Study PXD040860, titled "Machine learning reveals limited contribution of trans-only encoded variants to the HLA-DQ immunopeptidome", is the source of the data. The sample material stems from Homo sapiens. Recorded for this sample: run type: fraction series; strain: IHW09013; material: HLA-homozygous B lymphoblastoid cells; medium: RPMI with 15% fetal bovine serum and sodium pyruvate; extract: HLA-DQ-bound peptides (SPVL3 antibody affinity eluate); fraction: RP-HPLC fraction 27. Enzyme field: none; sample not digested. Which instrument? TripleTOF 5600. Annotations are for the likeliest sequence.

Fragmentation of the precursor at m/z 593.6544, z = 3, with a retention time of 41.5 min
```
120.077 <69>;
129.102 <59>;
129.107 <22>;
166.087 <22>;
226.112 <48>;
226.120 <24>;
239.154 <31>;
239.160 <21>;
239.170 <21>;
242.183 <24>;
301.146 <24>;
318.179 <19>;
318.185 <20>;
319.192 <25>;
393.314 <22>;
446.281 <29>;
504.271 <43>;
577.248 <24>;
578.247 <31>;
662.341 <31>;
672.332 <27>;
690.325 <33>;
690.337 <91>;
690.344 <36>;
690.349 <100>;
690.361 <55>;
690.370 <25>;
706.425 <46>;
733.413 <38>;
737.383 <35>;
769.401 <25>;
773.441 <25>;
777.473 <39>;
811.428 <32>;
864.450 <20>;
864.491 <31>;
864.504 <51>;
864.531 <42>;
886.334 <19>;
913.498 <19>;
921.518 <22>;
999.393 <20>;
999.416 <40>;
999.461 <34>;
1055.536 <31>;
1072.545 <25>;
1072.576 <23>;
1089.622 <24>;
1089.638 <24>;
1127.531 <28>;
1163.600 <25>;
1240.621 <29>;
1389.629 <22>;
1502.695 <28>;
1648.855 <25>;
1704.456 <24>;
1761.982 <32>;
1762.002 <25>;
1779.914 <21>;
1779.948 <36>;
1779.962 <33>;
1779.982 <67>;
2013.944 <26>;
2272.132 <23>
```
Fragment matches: y2 at 318.179, y3 at 446.281, y5 at 706.425, y6 at 777.473, y7 at 864.504, y9 at 1089.622, b3 at 301.146, b5 at 577.248, b6 at 690.344, y9-NH3 at 1072.576, b6-H2O at 672.332, b7-H2O at 769.401, b10-H2O at 1055.536, a6 at 662.341
Ranked matches:
- GDKEFLPQSAFLKWL - 99%
Mods: none
Elemental formula: C86H127N19O22
Mass error: +0.6 ppm
Share of listed intensity explained: 21%
Bond coverage: 8 of 14
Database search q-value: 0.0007
Species: Homo sapiens
Stretches of unproven order: G1-K3, E4-F5, P7-Q8, F11-L12, W14-L15